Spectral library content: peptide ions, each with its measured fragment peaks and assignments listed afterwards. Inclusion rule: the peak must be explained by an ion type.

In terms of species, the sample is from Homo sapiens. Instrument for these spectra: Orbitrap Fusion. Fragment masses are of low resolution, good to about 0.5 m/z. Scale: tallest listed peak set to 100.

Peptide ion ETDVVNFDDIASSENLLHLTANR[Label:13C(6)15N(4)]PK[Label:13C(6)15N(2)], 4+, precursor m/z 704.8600
231.15/6.1 <b2>
234.18/12.3 <y2-H2O>
328.16/13.5 <b3-H2O>
346.12/10.7 <b3>
427.19/19.1 <b4-H2O>
428.19/7.3 <b4-H2O M+1>
445.18/15.6 <b4>
526.27/10.7 <b5-H2O>
532.34/5.5 <y4>
534.30/7.2 <y9^2>
544.30/9.3 <b5>
591.14/10.9 <y10^2>
603.34/13.1 <y5>
658.34/7.2 <b6>
712.60/10.4 <y12^2>
755.81/17.3 <y13^2>
799.57/75.4 <y14^2>
817.49/31.2 <y7>
818.44/17.5 <y7 M+1>
835.13/100.0 <y15^2>
891.72/15.1 <y16^2>
936.50/5.8 <y8-H2O>
949.17/18.3 <y17^2>
954.48/47.6 <y8>
955.52/19.4 <y8 M+1>
1006.76/16.0 <y18^2>
1035.37/9.3 <b9>
1036.37/6.8 <b9 M+1>
1067.58/23.6 <y9>
1068.53/10.7 <y9 M+1>
Confidence in the match: secure, 99%

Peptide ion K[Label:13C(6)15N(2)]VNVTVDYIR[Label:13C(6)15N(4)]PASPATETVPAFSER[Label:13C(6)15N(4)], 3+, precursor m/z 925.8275
185.08/8.5 <y1>
218.14/5.5 <b2-H2O>
236.14/5.0 <b2>
332.26/5.2 <b3-H2O>
350.23/3.0 <b3>
358.65/4.1 <y6^2>
421.26/10.9 <a4>
449.23/5.8 <b4>
532.27/3.0 <b5-H2O>
550.26/4.3 <b5>
604.00/4.1 <b10^2>
698.35/3.9 <y6-H2O>
716.35/23.2 <y6>
717.31/7.9 <y6 M+1>
764.37/3.9 <b7>
868.48/3.5 <y16^2>
916.51/10.3 <y8>
917.52/3.5 <y8 M+1>
920.05/11.5 <parent-H2O^3>
930.69/3.3 <b17^2>
981.23/4.0 <b18^2>
1006.73/42.0 <y18^2>
1030.65/3.3 <b19^2>
1045.53/4.0 <y9>
1064.21/36.6 <y19^2>
1113.71/41.2 <y20^2>
1146.52/5.5 <y10>
1155.25/5.6 <y21-H2O^2>
1164.28/98.4 <y21^2>
1213.81/29.3 <y22^2>
1261.82/5.4 <y23-H2O^2>
1270.82/100.0 <y23^2>
1314.62/5.3 <y12>
1320.40/38.6 <y24^2>
1569.73/10.1 <y15>
1570.68/6.8 <y15 M+1>
Confidence in the match: secure, 99%

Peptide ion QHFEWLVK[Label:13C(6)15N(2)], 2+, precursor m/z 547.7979
110.08/82.5 <imm(H)>
120.12/47.1 <imm(F)>
137.11/100.0 <y1-H2O>
155.10/91.2 <y1>
159.09/24.1 <imm(W)>
248.13/37.9 <b2-H2O>
249.10/97.2 <b2-NH3>
254.16/50.4 <y2>
367.28/17.5 <y3>
396.19/21.8 <b3-NH3>
524.25/23.1 <b4-H2O>
539.02/49.8 <parent-H2O^2>
553.32/18.5 <y4>
682.41/27.4 <y5>
823.41/33.3 <b6-H2O>
829.46/30.4 <y6>
Confidence in the match: secure, 99%

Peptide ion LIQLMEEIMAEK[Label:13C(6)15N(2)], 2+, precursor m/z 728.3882
137.12/12.6 <y1-H2O>
155.08/15.2 <y1>
199.16/100.0 <a2>
227.17/34.3 <b2>
266.15/9.5 <y2-H2O>
284.19/12.6 <y2>
355.20/88.7 <y3 or b3>
468.26/9.2 <b4>
486.26/49.5 <y4>
487.23/9.8 <y4 M+1>
599.32/25.0 <y5 or b5>
606.25/28.6 <y10-H2O^2>
839.40/8.6 <b7-H2O or y7-H2O>
857.37/47.1 <y7>
858.35/17.8 <y7 M+1>
988.40/64.0 <y8>
989.44/30.0 <y8 M+1>
1101.46/47.3 <y9>
1102.44/27.5 <y9 M+1>
1211.50/7.1 <y10-H2O>
1229.50/26.2 <y10>
1230.49/18.6 <y10 M+1>
Confidence in the match: secure, 99%